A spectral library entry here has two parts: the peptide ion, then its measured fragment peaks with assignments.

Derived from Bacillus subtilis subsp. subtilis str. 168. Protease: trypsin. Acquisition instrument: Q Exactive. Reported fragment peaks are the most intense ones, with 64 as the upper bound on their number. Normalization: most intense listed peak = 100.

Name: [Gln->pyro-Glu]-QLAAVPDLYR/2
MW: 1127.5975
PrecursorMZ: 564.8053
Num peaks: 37
110.072 2
115.087 2 internal AA-CO
120.081 5
130.086 1
136.076 4 Imm-Y
143.082 3 internal AA
143.119 3
157.134 2
175.119 9 y1
181.570 1
185.126 1
186.547 1
197.130 4 a2
201.124 1
201.705 1
213.087 4 internal PD
225.123 1 b2
227.103 1
251.151 1
261.156 1
268.166 13 a3
277.506 1
279.155 1
296.161 78 b3
304.832 2
306.156 2
315.956 1
321.155 1 y2-NH3
326.171 3 internal PDL
339.202 16 a4
354.276 1
367.198 35 b4
451.268 20 y3
646.318 2 y5-NH3
663.347 100 y5
762.417 7 y6
833.453 3 y7
Chance of being right: 0.99

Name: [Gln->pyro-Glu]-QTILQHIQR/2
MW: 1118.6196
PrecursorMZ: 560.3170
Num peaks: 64
101.071 24 Imm-Q
104.017 38
104.053 16
110.072 27 Imm-H
120.081 77
129.103 22
130.087 10
136.076 13
143.118 8
147.059 9
147.113 17
158.093 6 y1-NH3
172.115 20
175.119 81 y1
185.091 8 a2
187.145 7 internal TI-CO
197.129 15 internal TI-H2O
201.123 14
202.084 9
215.140 31 internal TI
217.137 61
219.132 13
225.123 10
242.151 19 internal LQ
245.133 10
246.182 15
249.098 10
277.162 9 y4++
280.166 7
290.080 17
298.176 17 a3
303.178 57 y2
308.160 35 b3-H2O
316.168 11
326.170 24 b3
332.187 7
332.681 7 y5-NH3++
379.209 11 internal LQH
397.738 7 y6++
411.265 7
416.263 40 y3
425.264 12
439.256 13 b4
474.302 6
549.270 16
553.322 100 y4
582.767 6
652.388 11
663.370 6
664.351 13 y5-NH3
681.377 75 y5
704.395 17
739.419 6
749.386 15
794.462 34 y6
801.466 7
872.493 13
873.493 29
874.502 36
887.490 7
1043.459 6
1061.501 7
1092.218 6
1119.632 24 precursor
Chance of being right: 0.99